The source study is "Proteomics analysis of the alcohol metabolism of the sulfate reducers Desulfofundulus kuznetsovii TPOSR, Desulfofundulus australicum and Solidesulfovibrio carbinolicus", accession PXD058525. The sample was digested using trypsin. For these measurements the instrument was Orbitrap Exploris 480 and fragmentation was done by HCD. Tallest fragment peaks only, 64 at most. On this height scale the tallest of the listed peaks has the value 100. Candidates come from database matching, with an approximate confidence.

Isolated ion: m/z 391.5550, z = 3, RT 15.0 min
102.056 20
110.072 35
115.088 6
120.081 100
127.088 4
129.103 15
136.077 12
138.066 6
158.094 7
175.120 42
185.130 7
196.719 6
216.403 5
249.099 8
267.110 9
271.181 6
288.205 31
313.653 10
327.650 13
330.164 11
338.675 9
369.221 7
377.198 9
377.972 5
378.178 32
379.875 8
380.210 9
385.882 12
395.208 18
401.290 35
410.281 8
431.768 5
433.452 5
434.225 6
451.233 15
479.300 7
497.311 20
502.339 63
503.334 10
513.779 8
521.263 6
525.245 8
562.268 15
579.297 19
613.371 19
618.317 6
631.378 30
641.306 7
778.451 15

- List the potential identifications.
  KEHFETLLR - 0.99

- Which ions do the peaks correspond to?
  102.056 (Imm-E), 110.072 (Imm-H), 120.081 (Imm-F), 158.094 (y1-NH3), 175.120 (y1), 249.099 (EH-H2O internal), 267.110 (EH internal), 271.181 (y2-NH3), 288.205 (y2), 327.650 (b5-NH3++), 377.198 (b3-H2O), 378.178 (b3-NH3), 385.882 (p-NH3+++), 395.208 (b3), 401.290 (y3), 434.225 (b7-H2O++), 502.339 (y4), 513.779 (y8-H2O++), 525.245 (b4-NH3), 613.371 (y5-H2O), 631.378 (y5), 778.451 (y6)
Further peaks fit a co-eluting peptide: KPALSPQEFR [z=3] - 410.281 (b4), 451.233 (y3), 497.311 (b5), 579.297 (y4)